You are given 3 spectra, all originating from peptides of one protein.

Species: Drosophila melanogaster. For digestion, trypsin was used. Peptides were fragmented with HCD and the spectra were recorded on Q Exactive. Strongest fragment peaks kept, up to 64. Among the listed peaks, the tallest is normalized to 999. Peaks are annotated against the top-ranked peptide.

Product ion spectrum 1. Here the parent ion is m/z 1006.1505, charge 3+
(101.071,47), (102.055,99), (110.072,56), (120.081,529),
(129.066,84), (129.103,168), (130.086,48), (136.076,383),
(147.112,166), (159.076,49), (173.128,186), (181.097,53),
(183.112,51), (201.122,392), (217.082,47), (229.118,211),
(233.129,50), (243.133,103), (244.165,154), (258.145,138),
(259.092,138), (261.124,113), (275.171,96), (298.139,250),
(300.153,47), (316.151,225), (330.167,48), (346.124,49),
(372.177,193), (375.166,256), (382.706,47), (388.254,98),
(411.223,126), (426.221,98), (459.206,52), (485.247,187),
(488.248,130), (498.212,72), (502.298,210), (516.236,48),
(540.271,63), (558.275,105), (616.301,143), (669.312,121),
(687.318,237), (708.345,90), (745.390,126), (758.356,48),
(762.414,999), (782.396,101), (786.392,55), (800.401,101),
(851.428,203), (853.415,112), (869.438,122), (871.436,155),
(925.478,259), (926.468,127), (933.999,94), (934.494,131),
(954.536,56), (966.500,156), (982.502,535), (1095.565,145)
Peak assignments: 101.07 is immonium Q, 102.06 is immonium E, 120.08 is immonium F, 129.07 is int(GA), 129.10 is y1-H2O, 130.09 is y1-NH3, 136.08 is immonium Y, 147.11 is y1, 159.08 is int(AS), 201.12 is a2, 217.08 is int(SE), 229.12 is b2, 233.13 is int(YP-CO), 243.13 is int(LE), 258.15 is y2-NH3, 259.09 is int(EE), 261.12 is int(YP), 275.17 is y2, 298.14 is b3-H2O, 300.15 is int(ALD), 316.15 is b3, 330.17 is int(SLE), 346.12 is int(SEE), 372.18 is int(LEE), 375.17 is int(PYN), 388.25 is y3, 411.22 is b4-H2O, 459.21 is int(SLEE), 488.25 is int(PYNL), 502.30 is y4, 540.27 is b5-H2O, 558.28 is b5, 669.31 is b6-H2O, 687.32 is b6, 745.39 is y6-NH3, 762.41 is y6, 782.40 is b7-H2O, 800.40 is b7, 871.44 is b8, 925.48 is y7, 982.50 is y8
Sequence: DLSLEEIALDDFGASSEELGYPYNLQK [very high, 99%]

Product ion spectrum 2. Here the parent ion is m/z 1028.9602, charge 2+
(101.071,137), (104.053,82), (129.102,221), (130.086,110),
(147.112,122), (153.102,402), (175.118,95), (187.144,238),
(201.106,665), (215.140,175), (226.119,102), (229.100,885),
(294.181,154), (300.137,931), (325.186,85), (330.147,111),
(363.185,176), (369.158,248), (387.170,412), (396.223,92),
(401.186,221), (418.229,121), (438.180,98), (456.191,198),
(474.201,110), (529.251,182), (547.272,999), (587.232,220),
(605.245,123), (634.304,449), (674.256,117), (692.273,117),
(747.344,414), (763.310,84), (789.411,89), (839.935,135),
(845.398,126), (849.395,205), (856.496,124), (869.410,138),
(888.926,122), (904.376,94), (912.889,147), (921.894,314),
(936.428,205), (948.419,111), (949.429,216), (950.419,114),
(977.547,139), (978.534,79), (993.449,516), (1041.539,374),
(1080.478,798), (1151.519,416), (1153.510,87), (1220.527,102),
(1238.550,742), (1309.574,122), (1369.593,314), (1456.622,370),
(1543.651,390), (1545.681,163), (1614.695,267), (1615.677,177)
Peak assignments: 104.05 is immonium M, 129.10 is y1-H2O, 130.09 is y1-NH3, 147.11 is y1, 187.14 is a2, 201.11 is int(PM-CO), 215.14 is b2, 229.10 is int(PM), 294.18 is b3-H2O, 300.14 is int(PMA), 330.15 is int(TPM), 363.19 is y3, 387.17 is int(PMAS), 401.19 is int(TPMA), 474.20 is int(PMASS), 547.27 is y5, 605.25 is int(PMASSM), 634.30 is y6, 849.40 is y8, 912.89 is y19-H2O++, 921.89 is y19++, 936.43 is y9, 993.45 is y10, 1080.48 is y11, 1151.52 is y12, 1220.53 is y13-H2O, 1238.55 is y13, 1309.57 is b14, 1369.59 is y14, 1456.62 is y15, 1543.65 is y16, 1614.70 is y17
Sequence: ITPMASSMSASGSTNSPSSEK [very high, 99%]

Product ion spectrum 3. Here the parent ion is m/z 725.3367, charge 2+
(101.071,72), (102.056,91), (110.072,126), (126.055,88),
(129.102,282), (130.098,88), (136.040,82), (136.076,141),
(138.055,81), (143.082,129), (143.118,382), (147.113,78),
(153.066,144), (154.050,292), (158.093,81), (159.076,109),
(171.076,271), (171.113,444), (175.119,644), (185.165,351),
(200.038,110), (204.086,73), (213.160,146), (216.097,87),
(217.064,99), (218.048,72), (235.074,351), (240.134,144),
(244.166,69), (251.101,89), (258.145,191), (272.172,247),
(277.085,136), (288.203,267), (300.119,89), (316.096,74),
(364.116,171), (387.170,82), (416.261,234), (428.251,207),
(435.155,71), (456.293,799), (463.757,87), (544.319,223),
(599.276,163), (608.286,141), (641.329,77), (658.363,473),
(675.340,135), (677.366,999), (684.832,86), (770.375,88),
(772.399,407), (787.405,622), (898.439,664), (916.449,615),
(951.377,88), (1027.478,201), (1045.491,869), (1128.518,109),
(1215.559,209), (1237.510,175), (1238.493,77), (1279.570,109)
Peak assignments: 101.07 is immonium Q, 102.06 is immonium E, 143.12 is a2, 158.09 is y1-NH3, 159.08 is int(AS), 171.11 is b2, 175.12 is y1, 217.06 is int(SM(+15.99)-H2O), 235.07 is int(SM(+15.99)), 240.13 is b3-H2O, 258.15 is b3, 277.09 is int(M(+15.99)E), 288.20 is y2, 364.12 is int(SM(+15.99)E), 387.17 is b4-H2O, 416.26 is y3, 435.16 is int(ASM(+15.99)E), 544.32 is y4, 658.36 is y5, 770.38 is y6-NH3, 787.41 is y6, 898.44 is y7-H2O, 916.45 is y7, 1027.48 is y8-H2O, 1045.49 is y8, 1215.56 is y10-CH4SO
Sequence: VASM(+15.99)EEENQQLR [very high, 99%]

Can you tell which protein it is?
Protein spindle-F (spn-F, Q9V9Y9).

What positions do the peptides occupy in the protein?
ITPMASSMSASGSTNSPSSEK (8-28), VASMEEENQQLR (51-62), DLSLEEIALDDFGASSEELGYPYNLQK (170-196).

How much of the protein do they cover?
Coverage 16% (60/364 residues).